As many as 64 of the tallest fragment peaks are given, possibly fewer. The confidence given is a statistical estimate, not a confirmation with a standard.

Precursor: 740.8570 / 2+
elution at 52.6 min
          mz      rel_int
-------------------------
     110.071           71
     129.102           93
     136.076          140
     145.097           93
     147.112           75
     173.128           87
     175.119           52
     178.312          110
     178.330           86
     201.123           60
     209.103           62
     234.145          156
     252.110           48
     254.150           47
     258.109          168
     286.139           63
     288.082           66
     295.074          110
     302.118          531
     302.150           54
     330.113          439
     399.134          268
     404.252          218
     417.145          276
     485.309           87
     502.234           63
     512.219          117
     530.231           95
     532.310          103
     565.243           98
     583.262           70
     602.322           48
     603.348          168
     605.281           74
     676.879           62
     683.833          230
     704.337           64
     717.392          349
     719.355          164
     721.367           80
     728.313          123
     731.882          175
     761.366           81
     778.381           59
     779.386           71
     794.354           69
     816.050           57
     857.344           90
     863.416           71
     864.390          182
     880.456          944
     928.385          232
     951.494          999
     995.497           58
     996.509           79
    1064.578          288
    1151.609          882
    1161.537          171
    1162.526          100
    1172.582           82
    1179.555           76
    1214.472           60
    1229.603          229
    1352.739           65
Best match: TC[Nethylmaleimide]SLAYNAQGLSK
Confidence in the match: 99%
Mods: N-ethylmaleimide on C2 | Molecular formula: C63H101N17O22S | Calculated monoisotopic mass: 1479.7028 Da | Backbone bonds with an ion: 10 of 12 | Order taken from the database: T1-C2, G10-L11
Peak assignments: 129.102 (y1-H2O+), 136.076 (imm(Y)), 147.112 (y1+), 173.128 (SL-CO internal), 201.123 (SL internal), 234.145 (y2+), 302.118 (a2+), 330.113 (b2+), 399.134 (b3-H2O+), 404.252 (y4+), 417.145 (b3+), 502.234 (a4+), 512.219 (b4-H2O+), 530.231 (b4+), 532.310 (y5+), 583.262 (b5-H2O+), 603.348 (y6+), 717.392 (y7+), 880.456 (y8+), 951.494 (y9+), 1064.578 (y10+), 1151.609 (y11+)

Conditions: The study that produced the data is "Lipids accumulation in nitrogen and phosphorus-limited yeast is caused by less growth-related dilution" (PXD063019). Organisms in this study: Yarrowia lipolytica and Rhodotorula toruloides. Experimental condition: strain: IFO0880; material: cells; method: label-free data-dependent acquisition, Orbitrap Fusion Lumos. Protease used: trypsin. Fragmentation technique: HCD.